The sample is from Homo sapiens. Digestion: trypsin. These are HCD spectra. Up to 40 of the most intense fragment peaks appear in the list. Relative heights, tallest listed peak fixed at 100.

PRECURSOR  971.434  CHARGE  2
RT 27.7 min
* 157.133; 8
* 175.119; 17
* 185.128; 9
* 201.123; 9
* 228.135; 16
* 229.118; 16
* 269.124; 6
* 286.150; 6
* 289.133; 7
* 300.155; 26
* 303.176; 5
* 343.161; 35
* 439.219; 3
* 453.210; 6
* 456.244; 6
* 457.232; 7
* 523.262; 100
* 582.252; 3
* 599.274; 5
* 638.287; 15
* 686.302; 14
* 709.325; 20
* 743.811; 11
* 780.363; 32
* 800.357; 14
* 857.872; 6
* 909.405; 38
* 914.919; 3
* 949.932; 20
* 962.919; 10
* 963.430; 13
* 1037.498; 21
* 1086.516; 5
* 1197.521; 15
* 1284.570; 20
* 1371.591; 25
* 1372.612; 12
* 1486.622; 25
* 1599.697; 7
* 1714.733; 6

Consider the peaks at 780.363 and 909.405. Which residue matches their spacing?
The spacing comes out at 129.042. That corresponds to glutamate (E), residue mass 129.043.

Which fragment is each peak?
{"175.119": "y1", "201.123": "internal-LD-CO", "228.135": "b2", "229.118": "internal-LD", "286.150": "y2-NH3", "289.133": "internal-C[Carbamidomethyl]K", "303.176": "y2", "343.161": "b3", "456.244": "b4", "457.232": "internal-LDLD", "523.262": "y4", "599.274": "y10++", "638.287": "y5", "686.302": "y12++", "709.325": "y6", "743.811": "y13++", "780.363": "y7", "800.357": "y14++", "857.872": "y15++", "909.405": "y8", "962.919": "prec-NH3++", "1037.498": "y9", "1197.521": "y10", "1284.570": "y11", "1371.591": "y12", "1486.622": "y13", "1599.697": "y14", "1714.733": "y15"}

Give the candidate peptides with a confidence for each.
[Carbamyl]-ALDLDSSC[Carbamidomethyl]KEAADGYQR
Probability correct: 99%
Lower-ranked matches: none found

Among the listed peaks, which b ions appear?
b2, b3 and b4.

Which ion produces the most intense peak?
m/z 523.262 is identified as y4, representing the last 4 residues (GYQR), charge 1+.

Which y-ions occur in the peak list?
y1, y2, y4, y5, y6, y7, y8, y9, y10, y11, y12, y13, y14 and y15.